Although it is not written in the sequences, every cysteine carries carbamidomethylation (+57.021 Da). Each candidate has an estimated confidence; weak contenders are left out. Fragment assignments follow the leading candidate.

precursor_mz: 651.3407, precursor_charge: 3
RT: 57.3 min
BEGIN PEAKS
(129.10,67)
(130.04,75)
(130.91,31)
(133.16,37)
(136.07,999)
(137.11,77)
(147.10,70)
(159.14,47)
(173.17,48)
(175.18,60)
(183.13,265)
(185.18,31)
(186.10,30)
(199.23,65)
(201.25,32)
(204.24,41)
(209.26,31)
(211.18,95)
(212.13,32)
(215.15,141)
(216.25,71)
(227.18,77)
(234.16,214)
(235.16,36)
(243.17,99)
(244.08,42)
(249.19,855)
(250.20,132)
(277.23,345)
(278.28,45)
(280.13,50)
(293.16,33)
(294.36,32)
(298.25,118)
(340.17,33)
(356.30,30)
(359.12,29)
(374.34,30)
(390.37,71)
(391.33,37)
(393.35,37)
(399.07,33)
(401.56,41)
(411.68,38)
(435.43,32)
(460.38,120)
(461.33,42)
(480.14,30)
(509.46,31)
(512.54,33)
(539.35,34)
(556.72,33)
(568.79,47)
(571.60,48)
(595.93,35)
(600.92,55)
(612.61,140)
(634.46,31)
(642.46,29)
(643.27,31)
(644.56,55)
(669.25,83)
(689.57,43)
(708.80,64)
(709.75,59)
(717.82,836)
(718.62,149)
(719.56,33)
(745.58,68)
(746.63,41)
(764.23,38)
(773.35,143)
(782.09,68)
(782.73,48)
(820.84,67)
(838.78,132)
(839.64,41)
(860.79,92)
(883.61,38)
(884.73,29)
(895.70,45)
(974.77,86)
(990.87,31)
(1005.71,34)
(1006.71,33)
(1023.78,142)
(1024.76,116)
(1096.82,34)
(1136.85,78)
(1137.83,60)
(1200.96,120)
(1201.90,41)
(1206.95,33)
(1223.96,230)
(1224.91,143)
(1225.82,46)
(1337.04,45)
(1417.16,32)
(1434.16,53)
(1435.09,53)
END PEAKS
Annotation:
m/z 234.16: y2+ +SK
m/z 460.38: y4+ +PE
m/z 745.58: y6+ +RE
m/z 860.79: y7+ +D
m/z 1023.78: y8+ +Y
m/z 512.54: y8++
m/z 1136.85: y9+ +L
m/z 1223.96: y10+ +S
m/z 612.61: y10++
m/z 1337.04: y11+ +L
m/z 669.25: y11++
m/z 717.82: y12++ +P
m/z 838.78: y14++ +LE
m/z 277.23: b2+ +YL
m/z 390.37: b3+ +L
m/z 773.35: y13-H2O++
m/z 249.19: a2+
m/z 136.07: imm. Y
m/z 461.33: y4+ iso1
m/z 746.63: y6+ iso1
m/z 1024.76: y8+ iso1
m/z 1137.83: y9+ iso1
m/z 1224.91: y10+ iso1
Sequence: YLLEPLSLYDREPESK
Confidence: very high
Also possible: none in contention
Mods: none; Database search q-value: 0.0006; Measured neutral mass: 1951.000 Da; Stretches of unproven order: Y1-L2, R11-E12, P13-E14, S15-K16

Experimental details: Sample species: Sus scrofa domesticus. The sample: strain: Yorkshire; material: seminal plasma extracellular vesicles; extract: ultracentrifugation-isolated vesicles, urea lysis, FASP trypsin digest. The peptides come from proteins digested with trypsin. Fragment spectra were generated by HCD and measured on Orbitrap Fusion. Low-resolution MS/MS; allow 0.5 m/z on fragment masses.